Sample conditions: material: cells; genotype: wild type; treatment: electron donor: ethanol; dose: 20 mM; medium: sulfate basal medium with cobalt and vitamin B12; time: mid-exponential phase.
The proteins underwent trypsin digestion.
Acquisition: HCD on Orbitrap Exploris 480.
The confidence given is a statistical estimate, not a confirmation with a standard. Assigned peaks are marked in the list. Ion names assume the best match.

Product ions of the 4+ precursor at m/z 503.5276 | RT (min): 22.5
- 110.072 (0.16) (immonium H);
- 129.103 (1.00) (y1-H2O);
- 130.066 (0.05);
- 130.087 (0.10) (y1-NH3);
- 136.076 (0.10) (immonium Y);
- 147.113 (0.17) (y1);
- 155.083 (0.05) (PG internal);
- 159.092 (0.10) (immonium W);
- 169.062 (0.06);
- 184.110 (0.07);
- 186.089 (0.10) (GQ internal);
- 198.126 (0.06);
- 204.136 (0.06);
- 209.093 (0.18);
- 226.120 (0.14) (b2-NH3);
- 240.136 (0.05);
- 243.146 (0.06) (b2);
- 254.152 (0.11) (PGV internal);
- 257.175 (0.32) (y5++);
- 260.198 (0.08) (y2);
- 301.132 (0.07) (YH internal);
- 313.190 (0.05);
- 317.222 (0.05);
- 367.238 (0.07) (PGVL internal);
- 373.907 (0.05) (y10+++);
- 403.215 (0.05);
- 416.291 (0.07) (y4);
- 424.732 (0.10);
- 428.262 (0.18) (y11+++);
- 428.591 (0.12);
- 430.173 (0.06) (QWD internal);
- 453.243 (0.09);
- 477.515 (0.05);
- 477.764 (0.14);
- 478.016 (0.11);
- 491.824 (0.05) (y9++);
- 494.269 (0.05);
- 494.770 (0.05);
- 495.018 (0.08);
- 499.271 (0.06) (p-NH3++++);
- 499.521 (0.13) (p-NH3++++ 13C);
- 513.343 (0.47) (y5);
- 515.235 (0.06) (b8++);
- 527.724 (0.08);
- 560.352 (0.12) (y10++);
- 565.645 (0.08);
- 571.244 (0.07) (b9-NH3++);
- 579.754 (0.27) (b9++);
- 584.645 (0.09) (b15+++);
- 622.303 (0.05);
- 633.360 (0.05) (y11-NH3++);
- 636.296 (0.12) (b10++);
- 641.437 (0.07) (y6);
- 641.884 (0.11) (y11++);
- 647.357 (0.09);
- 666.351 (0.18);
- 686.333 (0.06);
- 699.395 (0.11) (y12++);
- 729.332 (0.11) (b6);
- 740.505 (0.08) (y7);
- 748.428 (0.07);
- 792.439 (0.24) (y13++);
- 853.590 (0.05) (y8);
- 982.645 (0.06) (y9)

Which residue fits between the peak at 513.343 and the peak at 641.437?
Difference 128.094, in line with lysine (K) (residue mass 128.095).

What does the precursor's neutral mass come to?
M = (m/z − 1.00728) × 4 = 2010.081 Da.

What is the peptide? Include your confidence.
NKGQWDYHEIVKPGVLK
Confidence: secure, 99%
Also possible: none found